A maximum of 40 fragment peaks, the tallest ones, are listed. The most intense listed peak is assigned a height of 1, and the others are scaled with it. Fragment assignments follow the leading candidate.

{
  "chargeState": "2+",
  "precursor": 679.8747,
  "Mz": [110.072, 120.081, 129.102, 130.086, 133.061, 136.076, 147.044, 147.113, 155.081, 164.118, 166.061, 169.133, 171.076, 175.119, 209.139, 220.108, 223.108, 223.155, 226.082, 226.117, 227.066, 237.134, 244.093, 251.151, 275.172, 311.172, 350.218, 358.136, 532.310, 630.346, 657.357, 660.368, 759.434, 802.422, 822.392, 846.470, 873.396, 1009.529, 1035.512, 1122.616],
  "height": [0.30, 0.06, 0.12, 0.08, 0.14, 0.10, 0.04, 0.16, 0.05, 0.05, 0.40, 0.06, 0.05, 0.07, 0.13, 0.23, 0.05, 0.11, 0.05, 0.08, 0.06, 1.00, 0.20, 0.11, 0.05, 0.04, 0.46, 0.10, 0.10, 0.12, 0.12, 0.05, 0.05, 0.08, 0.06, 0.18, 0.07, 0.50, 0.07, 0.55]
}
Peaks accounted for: 110.072 -> immonium H, 129.102 -> y1-H2O+, 130.086 -> y1-NH3+, 136.076 -> immonium Y, 147.113 -> y1+, 209.139 -> a2+, 223.155 -> internal HL-CO, 237.134 -> b2+, 251.151 -> internal HL, 350.218 -> b3+, 532.310 -> y5+, 630.346 -> y11++, 660.368 -> y6+, 759.434 -> y7+, 846.470 -> y8+, 1009.529 -> y9+, 1122.616 -> y10+
Best hit: VHLYSVQGNTLK - 0.99
Chemical formula: C61H99N17O18; Mass error: -0.4 ppm; Source protein: WD repeat domain 1 (wdr1, Q7ZVQ3); Position in protein: 469-480; Taxon: Danio rerio; Order not shown by the fragments: G8-L11

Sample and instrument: The specimen is from Danio rerio. Conditions of this sample: material: larval heads. Digestion: trypsin. Mass spectrometer used: Q Exactive. Where isotope peaks gave a fragment's charge, it was converted to its singly charged m/z.